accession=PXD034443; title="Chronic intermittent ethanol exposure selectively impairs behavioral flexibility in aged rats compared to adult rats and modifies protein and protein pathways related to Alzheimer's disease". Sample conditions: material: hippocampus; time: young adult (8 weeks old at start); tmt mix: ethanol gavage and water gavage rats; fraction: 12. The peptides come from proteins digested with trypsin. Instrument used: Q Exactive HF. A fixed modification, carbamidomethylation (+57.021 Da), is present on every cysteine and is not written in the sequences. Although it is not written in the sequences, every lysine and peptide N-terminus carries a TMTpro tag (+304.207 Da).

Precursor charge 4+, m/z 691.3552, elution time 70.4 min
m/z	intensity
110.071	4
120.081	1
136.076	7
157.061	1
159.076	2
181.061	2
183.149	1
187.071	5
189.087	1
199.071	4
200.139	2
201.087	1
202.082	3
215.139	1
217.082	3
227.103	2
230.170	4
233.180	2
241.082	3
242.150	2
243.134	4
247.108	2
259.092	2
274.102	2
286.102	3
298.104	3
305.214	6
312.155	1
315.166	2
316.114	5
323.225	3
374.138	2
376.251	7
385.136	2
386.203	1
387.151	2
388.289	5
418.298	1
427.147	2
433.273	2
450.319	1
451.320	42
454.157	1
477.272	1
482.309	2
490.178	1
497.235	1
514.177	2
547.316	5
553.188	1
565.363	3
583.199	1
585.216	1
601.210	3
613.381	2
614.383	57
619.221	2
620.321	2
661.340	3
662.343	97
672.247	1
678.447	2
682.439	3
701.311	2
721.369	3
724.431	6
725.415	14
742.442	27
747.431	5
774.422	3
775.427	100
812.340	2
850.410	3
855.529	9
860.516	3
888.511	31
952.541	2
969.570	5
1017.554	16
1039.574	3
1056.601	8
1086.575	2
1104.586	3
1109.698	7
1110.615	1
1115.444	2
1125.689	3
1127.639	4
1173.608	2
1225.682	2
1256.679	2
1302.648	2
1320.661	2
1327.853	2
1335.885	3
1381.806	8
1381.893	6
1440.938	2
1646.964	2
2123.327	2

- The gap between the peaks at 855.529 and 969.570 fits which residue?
  The step is 114.041; asparagine (N) has residue mass 114.043 and matches it.

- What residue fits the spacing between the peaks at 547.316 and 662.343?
  A difference of 115.027 is observed; it matches aspartate (D), residue mass 115.027.

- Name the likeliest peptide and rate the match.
    AGNDLIESSEGEEASNLQYK (99%)

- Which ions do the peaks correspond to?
  775.43	b5
662.34	b4
614.38	y2
451.32	y1
888.51	b6
742.44	y3
1017.55	b7
725.42	y3-NH3
855.53	y4
1056.60	y6
136.08	Imm-Y
376.25	b1
724.43	y3-H2O
305.21	tag ion
187.07	internal EG
969.57	y5
547.32	b3
316.11	internal EGE
747.43	a5
199.07	internal ES-H2O
1127.64	y7
243.13	internal IE
217.08	internal ES
1104.59	b8
298.10	internal EGE-H2O
202.08	internal SN
860.52	a6
1039.57	y6-NH3
241.08	internal EE-H2O
274.10	internal SEG
259.09	internal EE
315.17	internal SNL
433.27	b2
1173.61	b9-H2O
387.15	internal GEEA
159.08	internal AS
1320.66	b10
242.15	internal LQ
952.54	y5-NH3
1256.68	y8
1086.58	b8-H2O
1302.65	b10-H2O
189.09	internal ES-CO
386.20	internal ASNL
215.14	internal IE-CO
201.09	internal EA
1110.62	y7-NH3

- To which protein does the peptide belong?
  Dystonin (Dst, A0A8I5ZQD4), residues 6533 to 6552 (other genes whose proteins hold it: 1).

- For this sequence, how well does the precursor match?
  Taking 691.3549 as the calculated m/z, the error equals +0.5 ppm.